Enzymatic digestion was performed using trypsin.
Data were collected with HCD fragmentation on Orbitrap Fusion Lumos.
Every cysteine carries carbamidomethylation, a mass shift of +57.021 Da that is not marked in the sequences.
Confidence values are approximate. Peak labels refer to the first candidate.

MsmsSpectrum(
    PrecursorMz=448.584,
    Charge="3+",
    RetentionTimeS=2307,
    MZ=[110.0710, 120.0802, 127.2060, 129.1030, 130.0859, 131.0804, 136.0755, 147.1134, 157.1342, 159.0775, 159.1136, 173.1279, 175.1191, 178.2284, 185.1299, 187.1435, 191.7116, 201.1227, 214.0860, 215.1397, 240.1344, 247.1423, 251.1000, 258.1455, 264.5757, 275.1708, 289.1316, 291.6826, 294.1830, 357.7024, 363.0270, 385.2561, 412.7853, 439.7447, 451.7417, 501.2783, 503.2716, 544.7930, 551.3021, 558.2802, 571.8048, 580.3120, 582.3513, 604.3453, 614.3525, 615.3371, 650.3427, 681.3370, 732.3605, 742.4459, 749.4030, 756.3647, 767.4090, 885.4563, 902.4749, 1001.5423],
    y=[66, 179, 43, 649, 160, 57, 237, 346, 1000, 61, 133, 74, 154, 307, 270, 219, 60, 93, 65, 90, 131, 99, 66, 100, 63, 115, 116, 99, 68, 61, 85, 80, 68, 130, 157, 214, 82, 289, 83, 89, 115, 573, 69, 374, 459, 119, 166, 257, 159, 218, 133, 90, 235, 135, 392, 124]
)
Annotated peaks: 147.11 is y1+, 275.17 is y2+, 614.35 is y5+, 742.45 is y6+, 902.47 is y7+, 451.74 is y7++, 1001.54 is y8+, 501.28 is y8++, 544.79 is y9++, 580.31 is y10++, 185.13 is b2+, 129.10 is y1-H2O+, 130.09 is y1-NH3+, 258.15 is y2-NH3+, 885.46 is y7-NH3+, 571.80 is y10-NH3++, 157.13 is a2+, 131.08 is AS-CO internal, 159.08 is AS internal, 289.13 is CK internal
Candidate sequences:
1. ALASVCKPELQK (secure)
Mods: only the fixed ones | Chemical formula: C58H102N16O18S | Calculated monoisotopic mass: 1342.7279 Da | Backbone bonds with an ion: 8 of 11 | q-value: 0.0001 | Observed mass: 1342.730 Da | Residues the ladder does not order: A1-L2, P8-L10